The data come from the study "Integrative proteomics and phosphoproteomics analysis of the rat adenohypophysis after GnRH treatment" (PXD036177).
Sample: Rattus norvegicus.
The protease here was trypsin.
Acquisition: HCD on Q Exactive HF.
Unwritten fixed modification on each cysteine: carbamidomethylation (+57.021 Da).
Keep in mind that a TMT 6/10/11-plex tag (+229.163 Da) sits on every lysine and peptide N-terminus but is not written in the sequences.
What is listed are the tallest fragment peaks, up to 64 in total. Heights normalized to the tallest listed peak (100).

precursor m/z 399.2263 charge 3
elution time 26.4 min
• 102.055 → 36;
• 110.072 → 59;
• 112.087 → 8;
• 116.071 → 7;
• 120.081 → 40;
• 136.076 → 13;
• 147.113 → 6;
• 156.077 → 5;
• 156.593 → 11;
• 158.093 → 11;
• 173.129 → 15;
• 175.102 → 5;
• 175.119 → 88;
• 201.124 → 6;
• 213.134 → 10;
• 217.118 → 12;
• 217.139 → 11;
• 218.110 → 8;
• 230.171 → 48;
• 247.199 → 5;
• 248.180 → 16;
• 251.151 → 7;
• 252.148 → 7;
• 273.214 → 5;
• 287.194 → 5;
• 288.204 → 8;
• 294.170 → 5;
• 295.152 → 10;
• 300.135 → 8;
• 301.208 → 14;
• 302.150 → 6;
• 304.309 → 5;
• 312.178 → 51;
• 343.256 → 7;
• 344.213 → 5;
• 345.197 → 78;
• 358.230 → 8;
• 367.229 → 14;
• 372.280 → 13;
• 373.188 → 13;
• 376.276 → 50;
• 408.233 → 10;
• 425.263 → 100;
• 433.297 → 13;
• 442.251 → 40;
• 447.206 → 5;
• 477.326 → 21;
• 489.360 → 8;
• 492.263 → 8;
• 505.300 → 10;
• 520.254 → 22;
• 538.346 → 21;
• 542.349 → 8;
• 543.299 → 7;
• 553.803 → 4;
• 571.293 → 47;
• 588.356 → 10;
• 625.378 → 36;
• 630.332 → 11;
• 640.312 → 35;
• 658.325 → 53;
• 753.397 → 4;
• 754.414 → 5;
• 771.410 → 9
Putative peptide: DPESILHR (99%)
Monoisotopic mass: 1194.6560 Da | Precursor error: +0.9 ppm | Bond coverage: 7 of 7 | Protein: Conserved oligomeric Golgi complex subunit 6 (Cog6, Q68FP9) | Measured neutral mass: 1194.657 Da | Stretches of unproven order: none
Peak annotations: 102.055 imm. E | 110.072 imm. H | 112.087 imm. R-NH3 | 156.593 y(2) 2+ | 158.093 y(1)-NH3 | 173.129 internal SI-CO | 175.119 y(1) | 201.124 internal SI | 213.134 y(3) 2+ | 230.171 intact tag | 251.151 internal LH | 252.148 y(6) 3+ | 294.170 y(2)-H2O | 295.152 y(2)-NH3 | 312.178 y(2) | 345.197 b(1) | 408.233 y(3)-NH3 | 425.263 y(3) | 442.251 b(2) | 538.346 y(4) | 543.299 a(3) | 571.293 b(3) | 625.378 y(5) | 630.332 a(4) | 640.312 b(4)-H2O | 658.325 b(4) | 753.397 b(5)-H2O | 754.414 y(6) | 771.410 b(5)